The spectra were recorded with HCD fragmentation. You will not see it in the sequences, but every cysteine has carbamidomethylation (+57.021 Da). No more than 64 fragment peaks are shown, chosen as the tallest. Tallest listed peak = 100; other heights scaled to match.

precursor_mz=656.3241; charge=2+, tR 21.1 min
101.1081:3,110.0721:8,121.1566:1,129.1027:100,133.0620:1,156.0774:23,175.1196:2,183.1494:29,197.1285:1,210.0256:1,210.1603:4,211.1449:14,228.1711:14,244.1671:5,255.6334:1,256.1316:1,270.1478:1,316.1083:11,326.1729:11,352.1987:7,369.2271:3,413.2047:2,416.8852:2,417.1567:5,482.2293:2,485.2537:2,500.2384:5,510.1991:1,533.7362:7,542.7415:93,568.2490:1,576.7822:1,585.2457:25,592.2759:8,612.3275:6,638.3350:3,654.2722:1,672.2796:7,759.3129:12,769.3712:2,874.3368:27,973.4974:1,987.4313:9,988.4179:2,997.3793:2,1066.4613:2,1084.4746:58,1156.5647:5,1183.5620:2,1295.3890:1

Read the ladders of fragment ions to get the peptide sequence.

The precursor is at m/z 656.3241, its charge is 2+, and its neutral mass is 1310.634 Da.

y fragments, read from the C-terminus, starting with one water and one proton (19.018):
y1 156.0774: +137.0596 = H
y2 316.1083: +160.0309 = C(+57.02)
y3 417.1567: +101.0484 = T
y5 585.2457: +168.0890 = a gap (could be A + P, in either order)
y6 672.2796: +87.0339 = S
y7 759.3129: +87.0333 = S
y8 874.3368: +115.0239 = D
y9 987.4313: +113.0945 = L/I
y10 1084.4746: +97.0433 = P
Final y -> MH+: 227.17 = a gap (could be K + V, in either order)

For the b series, read from the N-terminus and start from a proton (1.007):
b2 228.1711: +227.1638 = a gap (could be K + V, in either order)
b ion 1156.5647: +928.3936 = an unread stretch
Gap from the last b ion to MH+ - H2O: 137.07 = H

That gives [gap 227.1638]PLDSS[gap 168.0890]TCH; these steps do not settle the rest. L is written for L/I.

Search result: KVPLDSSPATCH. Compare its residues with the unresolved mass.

227.1638: KV, 227.163 by calculation
168.0890: PA, 168.090 by calculation
Whole peptide: calculated 1310.629 Da, measured 1310.634.

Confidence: 0.99
What each peak is:
542.7415: y10(2+)
1084.4746: y10
874.3368: y8
585.2457: y5
156.0774: y1
211.1449: b2-NH3
228.1711: b2
759.3129: y7
326.1729: PLD internal
316.1083: y2
987.4313: y9
110.0721: imm. H
592.2759: y11(2+)
533.7362: y10-H2O(2+)
672.2796: y6
1156.5647: b11
500.2384: PLDSS internal
417.1567: y3
210.1603: b2-H2O
101.1081: a1
413.2047: PLDS internal
1066.4613: y10-H2O
654.2722: y6-H2O
197.1285: VP internal
270.1478: PAT internal
256.1316: SPA internal